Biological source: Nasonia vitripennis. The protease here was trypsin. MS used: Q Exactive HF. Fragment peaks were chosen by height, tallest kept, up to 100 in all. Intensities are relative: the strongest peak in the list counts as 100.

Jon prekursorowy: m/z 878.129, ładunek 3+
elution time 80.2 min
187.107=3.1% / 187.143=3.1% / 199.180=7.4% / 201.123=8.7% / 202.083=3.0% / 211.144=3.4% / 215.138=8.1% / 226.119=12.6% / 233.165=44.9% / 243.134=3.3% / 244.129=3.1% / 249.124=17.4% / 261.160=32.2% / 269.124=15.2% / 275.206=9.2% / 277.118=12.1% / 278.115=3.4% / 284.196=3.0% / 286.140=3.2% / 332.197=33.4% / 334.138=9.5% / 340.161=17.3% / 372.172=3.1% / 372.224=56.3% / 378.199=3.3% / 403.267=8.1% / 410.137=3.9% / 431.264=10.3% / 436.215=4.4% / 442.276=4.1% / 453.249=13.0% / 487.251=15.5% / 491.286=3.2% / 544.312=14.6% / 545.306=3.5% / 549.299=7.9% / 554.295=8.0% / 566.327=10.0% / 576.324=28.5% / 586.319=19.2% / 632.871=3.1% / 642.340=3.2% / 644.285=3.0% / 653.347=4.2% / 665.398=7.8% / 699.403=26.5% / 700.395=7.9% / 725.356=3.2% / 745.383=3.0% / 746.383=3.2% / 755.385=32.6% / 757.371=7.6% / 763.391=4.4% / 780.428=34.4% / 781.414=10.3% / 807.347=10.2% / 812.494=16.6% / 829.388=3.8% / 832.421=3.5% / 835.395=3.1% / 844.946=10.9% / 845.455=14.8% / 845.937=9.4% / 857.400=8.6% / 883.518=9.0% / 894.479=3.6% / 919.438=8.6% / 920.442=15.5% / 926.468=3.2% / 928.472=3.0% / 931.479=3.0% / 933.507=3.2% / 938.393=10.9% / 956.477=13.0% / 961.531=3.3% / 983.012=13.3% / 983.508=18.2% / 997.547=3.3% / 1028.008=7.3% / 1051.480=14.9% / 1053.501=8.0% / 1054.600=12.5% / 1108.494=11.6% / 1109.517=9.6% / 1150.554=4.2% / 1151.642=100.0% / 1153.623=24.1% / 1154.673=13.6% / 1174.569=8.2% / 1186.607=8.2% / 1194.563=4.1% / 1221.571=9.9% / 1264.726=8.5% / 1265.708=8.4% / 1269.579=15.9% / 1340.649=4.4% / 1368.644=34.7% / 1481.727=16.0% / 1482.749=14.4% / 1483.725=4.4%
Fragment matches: 372.224 = y3, 487.251 = y4, 244.129 = y4^2, 586.319 = y5, 699.403 = y6, 812.494 = y7, 883.518 = y8, 1054.600 = y10, 1151.642 = y11, 576.324 = y11^2, 1264.726 = y12, 632.871 = y12^2, 1186.607 = y22^2, 261.160 = b2, 332.197 = b3, 431.264 = b4, 1269.579 = b11, 1368.644 = b12, 1481.727 = b13, 233.165 = a2, 403.267 = a4, 1340.649 = a12, 211.144 = IP internal, 226.119 = PQ internal, 269.124 = PGN internal, 284.196 = IAV internal, 286.140 = EGV internal, 340.161 = PGNA internal, 410.137 = MYD internal, 453.249 = PGNAL internal, 566.327 = PGNALI internal
Leading candidate: FIAVMYDDKEGVIPGNALIVDPQK - confident, 99%
Mods: none; Chemical formula: C120H190N28O36S; Intensity explained: 51%; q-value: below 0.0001; Protein: Achaete scute target 1 (A0A7M7QZ20); Position in protein: 95-118; Residues whose order the peaks leave open: F1-I2, M5-G11, G15-N16, P22-K24